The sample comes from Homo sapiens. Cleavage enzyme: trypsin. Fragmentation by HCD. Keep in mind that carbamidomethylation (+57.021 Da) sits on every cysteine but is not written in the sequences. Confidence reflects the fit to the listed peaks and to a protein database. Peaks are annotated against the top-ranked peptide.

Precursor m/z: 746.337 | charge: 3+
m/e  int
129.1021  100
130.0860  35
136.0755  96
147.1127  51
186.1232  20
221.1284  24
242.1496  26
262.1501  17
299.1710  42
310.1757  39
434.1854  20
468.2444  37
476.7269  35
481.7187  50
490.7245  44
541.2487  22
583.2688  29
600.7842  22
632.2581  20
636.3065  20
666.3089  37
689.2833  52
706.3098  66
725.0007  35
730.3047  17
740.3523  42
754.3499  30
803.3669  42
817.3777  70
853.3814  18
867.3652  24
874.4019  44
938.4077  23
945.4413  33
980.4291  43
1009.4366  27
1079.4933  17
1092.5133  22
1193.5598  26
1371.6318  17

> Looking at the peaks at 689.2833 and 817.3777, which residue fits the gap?
The gap equals 128.0944 and corresponds to lysine (K), which has a residue mass of 128.0950.

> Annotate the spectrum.
y1 = 147.11 | y2 = 310.18 | y4 = 468.24 | y5 = 583.27 | y6 = 730.30 | y7 = 867.37 | y7++ = 434.19 | y8 = 938.41 | y9 = 1009.44 | y14++ = 803.37 | b6 = 632.26 | b7 = 689.28 | b8 = 817.38 | b9++ = 490.72 | b10++ = 541.25 | b14++ = 754.35 | y1-H2O = 129.10 | y1-NH3 = 130.09 | y6-CH4SO = 666.31 | y8-CH4SO = 874.40 | y9-CH4SO = 945.44 | y10-CH4SO = 1092.51 | y11-CH4SO = 1193.56 | b9-H2O++ = 481.72 | precursor-CH4SO+++ = 725.00 | internal GK = 186.12 | imm Y = 136.08

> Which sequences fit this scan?
#1 GDRESSGKYTFAAHM[Oxidation]DGTYK	high

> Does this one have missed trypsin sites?
The number of missed sites is 2: after R3 and K8.

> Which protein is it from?
Transmembrane emp24 domain-containing protein 2 (TMED2, Q15363), residues 72 to 91.

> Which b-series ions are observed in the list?
b6, b7, b8, b9, b10 and b14.